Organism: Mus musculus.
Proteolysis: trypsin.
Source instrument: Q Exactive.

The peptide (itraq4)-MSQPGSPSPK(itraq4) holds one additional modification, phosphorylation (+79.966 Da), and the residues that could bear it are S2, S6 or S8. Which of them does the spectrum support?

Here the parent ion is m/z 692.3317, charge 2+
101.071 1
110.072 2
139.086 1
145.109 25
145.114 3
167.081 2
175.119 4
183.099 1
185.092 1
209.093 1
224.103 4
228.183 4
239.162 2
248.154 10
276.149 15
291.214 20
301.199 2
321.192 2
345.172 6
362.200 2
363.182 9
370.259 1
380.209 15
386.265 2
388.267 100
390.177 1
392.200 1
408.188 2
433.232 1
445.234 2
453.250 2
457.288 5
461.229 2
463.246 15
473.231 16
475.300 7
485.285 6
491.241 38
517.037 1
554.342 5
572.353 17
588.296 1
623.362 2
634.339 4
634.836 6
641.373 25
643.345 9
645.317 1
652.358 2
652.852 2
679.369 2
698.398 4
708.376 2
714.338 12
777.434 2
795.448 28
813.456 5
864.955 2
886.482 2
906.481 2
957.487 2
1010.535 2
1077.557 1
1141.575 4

The modified residue is S6: (itraq4)-MSQPGS(ph)PSPK(itraq4). S6 accounts for y3 at 475.300 and y4 at 572.353, which S8 cannot do. The assignment to S6 agrees with b2 at 363.182, b3 at 491.241 and b5 at 645.317, while the assignment to S2 does not.

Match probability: 0.99
Fragment annotation: 101.071 -> Imm-Q; 145.109 -> cleaved tag; 167.081 -> int PS-H2O; 185.092 -> int PS; 248.154 -> a1; 276.149 -> b1; 291.214 -> y1; 321.192 -> y5-H3PO4(2+); 345.172 -> b2-H2O; 363.182 -> b2; 370.259 -> y2-H2O; 388.267 -> y2; 390.177 -> y6-NH3(2+); 457.288 -> y3-H2O; 463.246 -> a3; 473.231 -> b3-H2O; 475.300 -> y3; 491.241 -> b3; 554.342 -> y4-H2O; 572.353 -> y4; 588.296 -> b4; 641.373 -> y5-H3PO4; 643.345 -> p-H3PO4(2+); 645.317 -> b5; 698.398 -> y6-H3PO4; 714.338 -> b6-H3PO4; 795.448 -> y7-H3PO4; 1010.535 -> y9-H3PO4